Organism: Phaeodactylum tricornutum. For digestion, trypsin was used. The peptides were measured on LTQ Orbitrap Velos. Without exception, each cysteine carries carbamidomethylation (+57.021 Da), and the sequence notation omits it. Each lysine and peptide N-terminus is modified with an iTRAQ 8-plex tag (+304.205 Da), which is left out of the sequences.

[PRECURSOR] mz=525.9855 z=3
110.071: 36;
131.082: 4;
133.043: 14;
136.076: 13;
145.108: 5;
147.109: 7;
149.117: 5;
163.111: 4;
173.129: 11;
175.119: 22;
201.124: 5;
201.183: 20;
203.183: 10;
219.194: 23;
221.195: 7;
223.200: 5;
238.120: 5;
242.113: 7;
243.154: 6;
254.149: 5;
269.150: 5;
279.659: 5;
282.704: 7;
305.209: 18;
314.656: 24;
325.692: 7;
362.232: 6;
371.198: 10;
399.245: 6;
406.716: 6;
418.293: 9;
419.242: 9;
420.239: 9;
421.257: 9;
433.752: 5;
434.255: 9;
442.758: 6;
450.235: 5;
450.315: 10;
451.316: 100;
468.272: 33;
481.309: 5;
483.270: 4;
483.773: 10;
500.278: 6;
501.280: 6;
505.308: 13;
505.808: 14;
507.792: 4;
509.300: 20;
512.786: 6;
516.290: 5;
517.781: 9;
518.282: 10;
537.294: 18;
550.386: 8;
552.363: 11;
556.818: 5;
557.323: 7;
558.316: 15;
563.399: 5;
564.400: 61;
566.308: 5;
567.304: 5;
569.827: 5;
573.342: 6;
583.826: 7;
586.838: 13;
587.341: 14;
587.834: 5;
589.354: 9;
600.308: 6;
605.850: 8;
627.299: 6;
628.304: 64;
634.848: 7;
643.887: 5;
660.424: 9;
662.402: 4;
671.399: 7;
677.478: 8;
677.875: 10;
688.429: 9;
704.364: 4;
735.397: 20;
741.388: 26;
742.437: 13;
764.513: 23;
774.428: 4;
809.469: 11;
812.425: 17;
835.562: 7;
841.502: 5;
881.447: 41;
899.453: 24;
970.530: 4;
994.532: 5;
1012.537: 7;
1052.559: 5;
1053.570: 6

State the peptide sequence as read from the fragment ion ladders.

The uncharged mass of the precursor at m/z 525.9855 (3+) is 1574.935 Da.

Series: y; read from: C-terminus; start: water plus a proton (19.018):
y1 451.316: +432.298 = K(+304.21)
y2 564.400: +113.084 = L/I
y3 677.478: +113.078 = L/I
y4 764.513: +87.035 = S
y5 835.562: +71.049 = A
Subtract the last y ion from the whole peptide (MH+): 740.38 = unidentified residues

b ladder as read from the N-terminus, with a proton (1.007) as the base:
b1 468.272: +467.265 = Y with the terminal +304.21
b2 628.304: +160.032 = C(+57.02)
b3 741.388: +113.084 = L/I
b4 812.425: +71.037 = A
b5 899.453: +87.028 = S
b6 1012.537: +113.084 = L/I
From the last b ion to the whole peptide (MH+, less water): 545.39 = a gap that may be K(+304.21) + L/I (this step gives no order)

Spectrum assigned to YCIASLLK (calc. 1574.932 Da). The masses do not tell L from I, so that choice is not read from the ladders.

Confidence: 99%
Peak labels:
451.316,y1
564.400,y2
282.704,y2²⁺
677.478,y3
764.513,y4
835.562,y5
468.272,b1
628.304,b2
741.388,b3
812.425,b4
899.453,b5
1012.537,b6
881.447,b5-H2O
994.532,b6-H2O
600.308,a2
133.043,immonium C(cam)
136.076,immonium Y
305.209,tag ion